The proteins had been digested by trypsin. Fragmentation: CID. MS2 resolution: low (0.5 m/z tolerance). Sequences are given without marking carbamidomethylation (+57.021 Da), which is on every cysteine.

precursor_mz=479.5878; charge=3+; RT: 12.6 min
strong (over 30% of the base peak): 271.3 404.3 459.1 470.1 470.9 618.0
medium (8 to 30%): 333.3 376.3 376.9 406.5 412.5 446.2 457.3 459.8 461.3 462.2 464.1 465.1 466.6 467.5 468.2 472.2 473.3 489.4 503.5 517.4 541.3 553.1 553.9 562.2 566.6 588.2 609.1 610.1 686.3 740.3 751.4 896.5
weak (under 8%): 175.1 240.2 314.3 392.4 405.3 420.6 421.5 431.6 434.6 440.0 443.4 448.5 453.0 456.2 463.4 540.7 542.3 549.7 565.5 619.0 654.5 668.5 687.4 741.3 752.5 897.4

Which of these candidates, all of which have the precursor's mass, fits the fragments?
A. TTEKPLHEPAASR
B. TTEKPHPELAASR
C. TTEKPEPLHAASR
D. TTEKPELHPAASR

Choose C, TTEKPEPLHAASR. Matched fragment ions of the b and y series: 10 for A, 10 for B, 19 for C and 13 for D.

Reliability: 99%
Peak labels:
  271.3 y5^2
  333.3 y3
  376.3 y7^2
  404.3 y4
  405.3 y4 iso1
  412.5 y11^3
  446.2 y12^3
  489.4 y9^2
  517.4 b9^2
  541.3 y5
  542.3 y5 iso1
  553.1 b10^2 or y10^2
  588.2 b11^2
  618.0 y11^2
  654.5 y6
  668.5 y12^2
  686.3 b6
  687.4 b6 iso1
  751.4 y7
  752.5 y7 iso1
  896.5 b8
  897.4 b8 iso1